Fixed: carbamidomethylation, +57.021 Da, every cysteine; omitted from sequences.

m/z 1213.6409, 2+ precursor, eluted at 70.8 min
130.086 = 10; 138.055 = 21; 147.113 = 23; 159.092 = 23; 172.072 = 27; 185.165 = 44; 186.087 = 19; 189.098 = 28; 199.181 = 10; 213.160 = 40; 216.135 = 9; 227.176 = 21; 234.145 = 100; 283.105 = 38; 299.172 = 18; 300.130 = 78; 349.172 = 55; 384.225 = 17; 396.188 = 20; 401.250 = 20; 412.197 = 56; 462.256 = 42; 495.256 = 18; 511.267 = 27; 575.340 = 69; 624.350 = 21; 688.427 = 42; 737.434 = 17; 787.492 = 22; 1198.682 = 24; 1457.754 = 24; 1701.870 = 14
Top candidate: LVNGQLTGWGDSPWQVILLDSK
Assignment confidence: very high, 99%
PTMs: none
Elemental formula: C111H172N28O33
Calculated mass: 2425.2642 Da
Precursor mass error: +1.3 ppm
Organism: Equus caballus
Order taken from the database: L1-V2, N3-G4, Q5-W9, G10-S12, P13-Q15
Ion assignments: 130.086: y1-NH3, 147.113: y1, 159.092: immonium W, 172.072: internal-NG, 185.165: a2, 186.087: internal-GQ, 199.181: internal-IL-CO, 213.160: b2, 216.135: y2-H2O, 227.176: internal-IL, 234.145: y2, 299.172: internal-GQL, 300.130: internal-NGQ, 349.172: y3, 384.225: b4, 412.197: internal-PWQ, 462.256: y4, 495.256: b5-NH3, 511.267: internal-PWQV, 575.340: y5, 624.350: internal-PWQVI, 688.427: y6, 737.434: internal-PWQVIL, 787.492: y7, 1198.682: y10, 1457.754: y13

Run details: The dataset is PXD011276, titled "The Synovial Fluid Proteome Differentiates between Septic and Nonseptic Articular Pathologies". Derived from Equus caballus. Cleaved with trypsin. The mass spectrometer was Q Exactive.